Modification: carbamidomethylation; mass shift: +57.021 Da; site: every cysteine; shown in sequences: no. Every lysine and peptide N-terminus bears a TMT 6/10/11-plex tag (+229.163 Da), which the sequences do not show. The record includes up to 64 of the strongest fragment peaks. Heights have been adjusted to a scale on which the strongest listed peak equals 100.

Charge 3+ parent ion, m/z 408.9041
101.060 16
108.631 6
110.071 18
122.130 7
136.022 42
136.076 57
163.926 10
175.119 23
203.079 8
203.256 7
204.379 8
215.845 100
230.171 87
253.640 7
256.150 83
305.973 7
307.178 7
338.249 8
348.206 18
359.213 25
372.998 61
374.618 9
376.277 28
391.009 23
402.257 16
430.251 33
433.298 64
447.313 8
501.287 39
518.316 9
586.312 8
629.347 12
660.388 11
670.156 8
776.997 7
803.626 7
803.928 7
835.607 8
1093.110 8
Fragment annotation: 376.277 y1 +K; 433.298 y2 +G; 359.213 b1 +E; 430.251 b2 +A; 501.287 b3 +A; 629.347 b4 +Q; 402.257 a2; 136.076 Imm-Y; 230.171 whole tag
Peptide call: EAAQYGK
Confidence: 0.99
Modified residues: only the fixed ones; Chemical formula: C49[13C]8H91N11[15N]2O16; Precursor mass error: -0.9 ppm; Bond coverage: 6 of 6; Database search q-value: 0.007; Organism: Homo sapiens; Precursor neutral mass: 1223.690 Da

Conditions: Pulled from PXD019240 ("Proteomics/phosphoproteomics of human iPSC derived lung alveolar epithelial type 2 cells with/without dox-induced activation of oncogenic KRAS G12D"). The biological material was derived from Homo sapiens. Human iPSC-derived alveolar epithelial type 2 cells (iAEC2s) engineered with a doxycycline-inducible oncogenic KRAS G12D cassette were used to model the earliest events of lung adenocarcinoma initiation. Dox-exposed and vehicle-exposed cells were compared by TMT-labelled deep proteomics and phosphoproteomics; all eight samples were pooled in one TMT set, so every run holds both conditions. The sample: strain: iPSC line with NKX2-1 GFP and SFTPC tdTomato reporters; material: iPSC-derived alveolar epithelial type 2 cells; genotype: doxycycline-inducible KRAS G12D in AAVS1; extract: whole proteome; tmt mix: doxycycline vs vehicle. The digest was prepared with trypsin. Instrument = Q Exactive HF-X. Charge deconvolution was applied to those fragments whose charge was readable.